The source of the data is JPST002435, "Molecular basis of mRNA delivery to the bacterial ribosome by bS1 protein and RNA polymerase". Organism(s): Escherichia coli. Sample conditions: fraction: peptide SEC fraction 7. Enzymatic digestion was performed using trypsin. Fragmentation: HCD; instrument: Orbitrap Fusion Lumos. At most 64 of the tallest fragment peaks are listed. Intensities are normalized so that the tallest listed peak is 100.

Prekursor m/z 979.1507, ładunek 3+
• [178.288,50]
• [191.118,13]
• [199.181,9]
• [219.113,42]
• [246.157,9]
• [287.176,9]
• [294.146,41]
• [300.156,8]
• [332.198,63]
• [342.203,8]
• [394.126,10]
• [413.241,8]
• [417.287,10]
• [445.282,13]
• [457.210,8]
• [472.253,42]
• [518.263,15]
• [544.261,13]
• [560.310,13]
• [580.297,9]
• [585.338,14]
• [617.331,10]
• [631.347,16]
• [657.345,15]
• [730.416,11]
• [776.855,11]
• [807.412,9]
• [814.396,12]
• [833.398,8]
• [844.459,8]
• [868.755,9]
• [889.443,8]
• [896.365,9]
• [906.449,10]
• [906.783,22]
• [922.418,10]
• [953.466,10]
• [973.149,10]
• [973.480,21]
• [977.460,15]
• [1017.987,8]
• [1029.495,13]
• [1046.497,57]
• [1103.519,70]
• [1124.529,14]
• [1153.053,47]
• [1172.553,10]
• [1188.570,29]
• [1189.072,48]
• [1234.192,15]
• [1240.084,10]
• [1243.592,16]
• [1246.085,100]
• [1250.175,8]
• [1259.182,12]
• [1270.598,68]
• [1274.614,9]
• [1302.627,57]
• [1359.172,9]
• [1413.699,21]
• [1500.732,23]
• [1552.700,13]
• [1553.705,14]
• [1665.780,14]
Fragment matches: 246.157 (y2+ +AR); 472.253 (y4+ +PE); 585.338 (y5+ +L); 1029.495 (y8+ +C[Carbamidomethyl]FH); 1172.553 (y9+ +E[Methyl]); 1243.592 (y10+ +A); 1413.699 (y12+ +GL); 1500.732 (y13+ +S); 807.412 (y14++ +L); 953.466 (y16++ +EY); 1017.987 (y17++ +E); 1046.497 (y18++ +G); 1103.519 (y19++ +N); 1153.053 (y20++ +V); 1188.570 (y21++ +A); 1246.085 (y22++ +D); 1302.627 (y23++ +I); 868.755 (y23+++); 1359.172 (y24++ +I); 906.449 (y24+++); 219.113 (b2+ +FA); 332.198 (b3+ +I); 445.282 (b4+ +I); 560.310 (b5+ +D); 631.347 (b6+ +A); 730.416 (b7+ +V); 844.459 (b8+ +N); 191.118 (a2+); 417.287 (a4+); 973.149 (prec-H2O+++); 973.480 (prec-NH3+++); 300.156 (IDA internal); 342.203 (IID internal); 413.241 (AIID internal); 906.783 (y24+++ 13C); 1189.072 (y21++ 13C)
Leading candidate: FAIIDAVNGEEYLSGLAE[Methyl]C[Carbamidomethyl]FHLPEAR, fairly high
PTMs: methylation on E18 and carbamidomethylation on C19; Formula: C132H199N33O41S; Precursor error: +2.7 ppm; Bonds covered: 18 of 25; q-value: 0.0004; Stretches of unproven order: F1-A2, E11-Y12, G15-L16, C19-H21, P23-E24, A25-R26